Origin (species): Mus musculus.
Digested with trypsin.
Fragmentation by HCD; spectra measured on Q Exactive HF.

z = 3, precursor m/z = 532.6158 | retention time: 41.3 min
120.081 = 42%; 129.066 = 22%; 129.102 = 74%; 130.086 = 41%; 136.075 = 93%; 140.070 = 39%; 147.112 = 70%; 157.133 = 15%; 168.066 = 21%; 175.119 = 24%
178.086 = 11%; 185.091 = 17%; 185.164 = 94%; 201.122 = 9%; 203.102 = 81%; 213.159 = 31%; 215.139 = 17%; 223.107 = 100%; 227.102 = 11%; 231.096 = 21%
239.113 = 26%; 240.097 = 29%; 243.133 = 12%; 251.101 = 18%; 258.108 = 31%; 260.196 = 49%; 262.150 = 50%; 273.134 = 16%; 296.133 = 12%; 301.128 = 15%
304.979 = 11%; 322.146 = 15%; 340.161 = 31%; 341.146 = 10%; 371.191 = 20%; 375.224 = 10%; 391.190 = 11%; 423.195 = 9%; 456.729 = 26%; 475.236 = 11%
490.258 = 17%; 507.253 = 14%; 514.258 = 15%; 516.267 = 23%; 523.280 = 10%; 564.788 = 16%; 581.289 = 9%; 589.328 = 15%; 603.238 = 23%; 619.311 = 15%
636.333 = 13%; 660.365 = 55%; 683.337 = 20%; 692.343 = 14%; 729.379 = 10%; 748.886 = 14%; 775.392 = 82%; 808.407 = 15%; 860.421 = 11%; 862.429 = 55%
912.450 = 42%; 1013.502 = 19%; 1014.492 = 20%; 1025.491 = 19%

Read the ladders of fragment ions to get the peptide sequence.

Precursor m/z 532.6158, charge 3+, neutral mass 1594.826 Da.

y ions: C-terminus first, starting mass water plus a proton (19.018):
y1 175.119: +156.101 = R
y2 262.150: +87.031 = S
y3 391.190: +129.040 = E
y4 490.258: +99.068 = V
y5 589.328: +99.070 = V
y6 660.365: +71.037 = A
y7 775.392: +115.027 = tentatively D
y8 912.450: +137.058 = H
y9 1013.502: +101.052 = T
What remains between the final y ion and the whole peptide (MH+)? 582.33 = an unread stretch

The steps fix <582.33>TH<115.027>AVVESR, where a mass stands for residues that they leave open.

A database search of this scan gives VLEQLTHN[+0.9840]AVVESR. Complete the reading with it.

VLEQL weighs 582.338, for the gap of 582.33.
N[+0.9840] weighs 115.027, for the gap of 115.027.
Its calculated mass is 1594.831 Da, and the precursor gives 1594.826.

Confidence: very strong
Explained peaks:
mz,ion
185.164,a(2)
775.392,y(7)
660.365,y(6)
262.150,y(2)
912.450,y(8)
213.159,b(2)
456.729,y(8)(2+)
175.119,y(1)
683.337,y(12)-H2O(2+)
371.191,internal-LEQ
1013.502,y(9)
490.258,y(4)
589.328,y(5)
619.311,y(11)-NH3(2+)
692.343,y(12)(2+)
748.886,y(13)(2+)
507.253,y(9)(2+)
391.190,y(3)
423.195,internal-HN[+0.9840]AV